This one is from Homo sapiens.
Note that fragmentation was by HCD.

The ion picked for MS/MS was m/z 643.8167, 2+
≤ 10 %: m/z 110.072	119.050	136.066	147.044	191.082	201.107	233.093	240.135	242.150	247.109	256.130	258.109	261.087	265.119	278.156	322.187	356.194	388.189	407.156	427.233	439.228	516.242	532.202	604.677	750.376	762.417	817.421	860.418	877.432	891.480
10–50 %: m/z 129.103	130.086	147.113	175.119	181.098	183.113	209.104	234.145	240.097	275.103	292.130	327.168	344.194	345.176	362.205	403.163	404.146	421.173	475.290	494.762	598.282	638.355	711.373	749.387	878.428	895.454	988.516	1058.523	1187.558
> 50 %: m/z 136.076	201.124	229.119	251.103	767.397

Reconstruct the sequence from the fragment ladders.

In neutral form, the 2+ precursor at m/z 643.8167 has a mass of 1285.619 Da.

With water plus a proton (19.018) as the starting point, the y ladder from the C-terminus reads:
y1 147.113: +128.095 = K
y2 234.145: +87.032 = S
y3 362.205: +128.060 = Q
y4 475.290: +113.085 = L/I
y5 638.355: +163.065 = Y
y6 767.397: +129.042 = E
y7 895.454: +128.057 = Q
y8 1058.523: +163.069 = Y
y9 1187.558: +129.035 = E
Intact peptide (MH+) less the final y ion: 99.07 = V

Spectrum assigned to VEYQEYLQSK (calc. 1285.619 Da). The steps do not tell L from I, so the letters chosen there are not shown by the ladders.

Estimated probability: 0.99
Matched peaks:
| m/z | ion |
|---|---|
| 147.113 | y1 |
| 234.145 | y2 |
| 362.205 | y3 |
| 475.290 | y4 |
| 638.355 | y5 |
| 767.397 | y6 |
| 895.454 | y7 |
| 1058.523 | y8 |
| 1187.558 | y9 |
| 229.119 | b2 |
| 129.103 | y1-H2O |
| 130.086 | y1-NH3 |
| 344.194 | y3-H2O |
| 345.176 | y3-NH3 |
| 749.387 | y6-H2O |
| 750.376 | y6-NH3 |
| 878.428 | y7-NH3 |
| 439.228 | y7-H2O^2 |
| 201.124 | a2 |
| 240.097 | int(QE-H2O) |
| 242.150 | int(LQ) |
| 258.109 | int(QE) |
| 292.130 | int(YQ) |
| 403.163 | int(EYQ-H2O) |
| 421.173 | int(EYQ) |
| 136.076 | immonium Y |